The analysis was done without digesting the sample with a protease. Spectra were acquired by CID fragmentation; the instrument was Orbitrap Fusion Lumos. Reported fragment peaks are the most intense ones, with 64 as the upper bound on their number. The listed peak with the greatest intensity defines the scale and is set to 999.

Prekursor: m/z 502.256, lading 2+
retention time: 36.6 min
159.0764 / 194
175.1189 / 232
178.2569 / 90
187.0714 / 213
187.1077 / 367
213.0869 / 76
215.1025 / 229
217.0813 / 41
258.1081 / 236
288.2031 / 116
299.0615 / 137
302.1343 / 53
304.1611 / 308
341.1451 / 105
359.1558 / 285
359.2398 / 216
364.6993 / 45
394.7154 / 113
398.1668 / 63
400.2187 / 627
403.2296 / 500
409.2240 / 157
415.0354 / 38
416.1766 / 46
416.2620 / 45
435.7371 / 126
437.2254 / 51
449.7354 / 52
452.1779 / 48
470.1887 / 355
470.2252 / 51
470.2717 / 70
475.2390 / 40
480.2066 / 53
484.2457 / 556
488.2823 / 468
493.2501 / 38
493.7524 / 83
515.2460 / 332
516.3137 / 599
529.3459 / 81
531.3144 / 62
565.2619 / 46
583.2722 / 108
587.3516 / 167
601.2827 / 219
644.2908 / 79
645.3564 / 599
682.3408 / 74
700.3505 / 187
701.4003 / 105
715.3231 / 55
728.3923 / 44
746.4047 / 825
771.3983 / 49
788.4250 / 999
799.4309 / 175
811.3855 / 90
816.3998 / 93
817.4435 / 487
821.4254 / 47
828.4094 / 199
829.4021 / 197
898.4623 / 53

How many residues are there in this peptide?
Residue count: 9.

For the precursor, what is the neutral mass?
Take the m/z, subtract 1.00728, multiply what remains by 2, and you get 1002.497 Da.

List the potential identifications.
#1 DAATEIVER (prob. 0.99)

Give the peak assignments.
746.4047 y6, 400.2187 y7-H2O^2, 645.3564 y5, 516.3137 y4, 403.2296 y3, 817.4435 y7, 470.1887 b5-H2O, 304.1611 y2, 359.1558 b4, 258.1081 b3, 175.1189 y1, 601.2827 b6, 187.0714 b2, 159.0764 a2, 700.3505 b7, 799.4309 y7-H2O, 409.2240 y7^2, 435.7371 y8-H2O^2, 583.2722 b6-H2O, 341.1451 b4-H2O, 811.3855 b8-H2O, 682.3408 b7-H2O, 302.1343 int(ATE), 364.6993 y6-H2O^2, 728.3923 y6-H2O, 493.2501 parent-H2O^2

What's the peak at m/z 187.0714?
Peak m/z 187.0714 -> b2: the first 2 residues (DA), charge 1+.

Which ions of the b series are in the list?
b2, b3, b4, b6 and b7.

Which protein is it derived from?
Vacuolar protein sorting-associated protein 51 homolog (VPS51, Q9UID3), residues 393 to 401.

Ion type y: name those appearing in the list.
y1, y2, y3, y4, y5, y6 and y7.